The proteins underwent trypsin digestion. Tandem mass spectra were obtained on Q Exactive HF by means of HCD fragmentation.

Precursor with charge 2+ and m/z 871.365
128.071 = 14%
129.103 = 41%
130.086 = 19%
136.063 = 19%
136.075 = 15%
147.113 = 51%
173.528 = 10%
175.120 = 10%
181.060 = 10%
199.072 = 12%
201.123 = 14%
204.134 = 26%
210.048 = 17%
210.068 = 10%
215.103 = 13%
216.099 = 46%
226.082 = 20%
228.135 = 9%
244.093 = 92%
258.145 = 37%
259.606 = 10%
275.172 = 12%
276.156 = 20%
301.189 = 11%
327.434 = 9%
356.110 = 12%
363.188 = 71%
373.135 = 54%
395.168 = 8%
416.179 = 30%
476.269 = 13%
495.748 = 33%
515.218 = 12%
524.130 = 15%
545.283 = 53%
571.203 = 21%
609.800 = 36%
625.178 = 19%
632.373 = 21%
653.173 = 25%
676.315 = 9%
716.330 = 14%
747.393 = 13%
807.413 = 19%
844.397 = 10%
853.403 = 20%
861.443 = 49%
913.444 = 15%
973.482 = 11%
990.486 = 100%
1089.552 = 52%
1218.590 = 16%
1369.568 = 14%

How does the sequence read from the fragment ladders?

Converting the precursor at m/z 871.365 (2+) to neutral mass gives 1740.715 Da.

y series, reading in from the C-terminus, initial value water plus a proton (19.018):
y1 147.113: +128.095 = K
y2 276.156: +129.043 = E
y3 363.188: +87.032 = S
y4 476.269: +113.081 = L/I
y5 632.373: +156.104 = R
y6 747.393: +115.020 = D
y7 861.443: +114.050 = N
y8 990.486: +129.043 = E
y9 1089.552: +99.066 = V
y10 1218.590: +129.038 = E
Taking the last y ion from MH+ leaves 523.13 = residues not identified by this step

b ladder (N-terminus first), start = proton (1.007):
b2 244.093: +243.086 = a gap consistent with D + Q, or E + N, or G + W
b3 373.135: +129.042 = E
b4 524.130: +150.995 = C(+47.98)
b5 653.173: +129.043 = E

What the steps support is (243.086 Da)EC(+47.98)EVENDRLSEK; they leave the rest open. L = Leu or Ile.

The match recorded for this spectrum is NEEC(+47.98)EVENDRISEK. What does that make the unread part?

NE weighs 243.086, for the gap of 243.086.
Its calculated mass is 1740.711 Da, and the precursor gives 1740.715.

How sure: 0.90
Annotated peaks:
129.103 → y1-H2O
130.086 → y1-NH3
147.113 → y1
201.123 → internal IS
216.099 → a2
226.082 → b2-H2O
244.093 → b2
258.145 → y2-H2O
276.156 → y2
356.110 → b3-NH3
363.188 → y3
373.135 → b3
476.269 → y4
495.748 → y8²⁺
515.218 → internal ENDR
524.130 → b4
545.283 → y9²⁺
609.800 → y10²⁺
625.178 → a5
632.373 → y5
653.173 → b5
747.393 → y6
861.443 → y7
990.486 → y8
1089.552 → y9
1218.590 → y10